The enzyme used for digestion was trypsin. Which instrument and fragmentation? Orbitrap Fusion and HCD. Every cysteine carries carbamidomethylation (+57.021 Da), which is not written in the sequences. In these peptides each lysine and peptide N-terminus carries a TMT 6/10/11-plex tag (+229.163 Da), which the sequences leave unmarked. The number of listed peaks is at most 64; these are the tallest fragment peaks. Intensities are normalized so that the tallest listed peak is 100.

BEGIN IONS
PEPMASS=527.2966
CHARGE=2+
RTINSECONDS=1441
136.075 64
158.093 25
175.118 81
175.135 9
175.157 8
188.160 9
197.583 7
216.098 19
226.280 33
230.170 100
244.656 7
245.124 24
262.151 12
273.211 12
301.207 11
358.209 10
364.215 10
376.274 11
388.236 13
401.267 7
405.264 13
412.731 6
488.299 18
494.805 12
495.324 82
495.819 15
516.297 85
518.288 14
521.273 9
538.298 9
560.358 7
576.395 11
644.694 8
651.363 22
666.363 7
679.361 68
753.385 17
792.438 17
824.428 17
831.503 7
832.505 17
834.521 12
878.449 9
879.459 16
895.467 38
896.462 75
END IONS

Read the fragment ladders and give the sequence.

Precursor: m/z 527.2966; charge: 2+; neutral mass: 1052.579 Da.

Start at 19.018 (water plus a proton) and follow the y series from the C-terminus:
y1 175.118: +156.100 = R
y2 262.151: +87.033 = S
y4 538.298: +276.147 = tentatively L/I + Y, order unknown
y5 666.363: +128.065 = Q
y6 753.385: +87.022 = S
Gap from the last y ion to MH+: 300.20 = A with the terminal +229.16

b series from the N-terminal end, starting value H+ (1.007):
b1 301.207: +300.200 = A with the terminal +229.16
b2 388.236: +87.029 = S
b3 516.297: +128.061 = Q
b4 679.361: +163.064 = Y
b5 792.438: +113.077 = L/I
From the final b ion to the full peptide (MH+, water subtracted): 243.14 = tentatively R + S, order unknown

Peptide matched to the spectrum: ASQYLSR, computed mass 1052.582 Da. The ladders do not distinguish L from I.

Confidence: secure, 99%
Peak labels: y1 (175.118), y2 (262.151), y4 (538.298), y5 (666.363), y6 (753.385), b1 (301.207), b2 (388.236), b3 (516.297), b4 (679.361), b5 (792.438), y1-NH3 (158.093), y2-NH3 (245.124), y3-NH3 (358.209), y4-NH3 (521.273), a1 (273.211), a3 (488.299), a4 (651.363), p-H2O²⁺ (518.288), SQ internal (216.098), Y immonium (136.075), tag ion (230.170)